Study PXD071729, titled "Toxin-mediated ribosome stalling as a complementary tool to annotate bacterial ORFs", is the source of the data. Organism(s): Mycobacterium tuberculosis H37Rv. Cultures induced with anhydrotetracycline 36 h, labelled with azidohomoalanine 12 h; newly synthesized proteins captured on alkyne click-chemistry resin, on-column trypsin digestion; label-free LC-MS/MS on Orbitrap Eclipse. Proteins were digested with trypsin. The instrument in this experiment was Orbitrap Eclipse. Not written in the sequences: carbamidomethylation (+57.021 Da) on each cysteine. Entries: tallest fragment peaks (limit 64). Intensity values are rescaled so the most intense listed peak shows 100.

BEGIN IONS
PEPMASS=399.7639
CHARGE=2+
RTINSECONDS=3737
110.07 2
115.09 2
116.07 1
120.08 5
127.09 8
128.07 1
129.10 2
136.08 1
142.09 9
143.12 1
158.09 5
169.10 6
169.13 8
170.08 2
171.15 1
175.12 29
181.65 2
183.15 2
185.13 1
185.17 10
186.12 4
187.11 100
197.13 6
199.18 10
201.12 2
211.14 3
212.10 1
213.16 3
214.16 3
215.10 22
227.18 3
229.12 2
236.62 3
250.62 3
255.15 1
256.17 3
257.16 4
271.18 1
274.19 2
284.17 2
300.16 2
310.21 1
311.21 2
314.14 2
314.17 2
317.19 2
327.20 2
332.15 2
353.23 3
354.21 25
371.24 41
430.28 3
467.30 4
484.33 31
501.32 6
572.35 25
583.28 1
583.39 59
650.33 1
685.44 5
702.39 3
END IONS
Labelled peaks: 175.12 is y1 +R, 317.19 is y3 +AA, 430.28 is y4 +L, 501.32 is y5 +A, 572.35 is y6 +A, 685.44 is y7 +L, 227.18 is b2 +LL, 158.09 is y1-NH3, 300.16 is y3-NH3, 199.18 is a2
Peptide call: LLAALAAR (99%)
Modifications: none; Theoretical neutral mass: 797.5123 Da; Matched intensity: 18%; Bonds covered: 6 of 7; Source protein: DNA replication and repair protein RecF (recF, P9WHI9); Location: 254-261; Species: Mycobacterium tuberculosis; Precursor neutral mass: 797.513 Da
Likely co-fragmented peptide: DVVLPVR (2+), giving 215.10 is b2, 274.19 is y2, 314.17 is b3, 371.24 is y3, 484.33 is y4, 583.39 is y5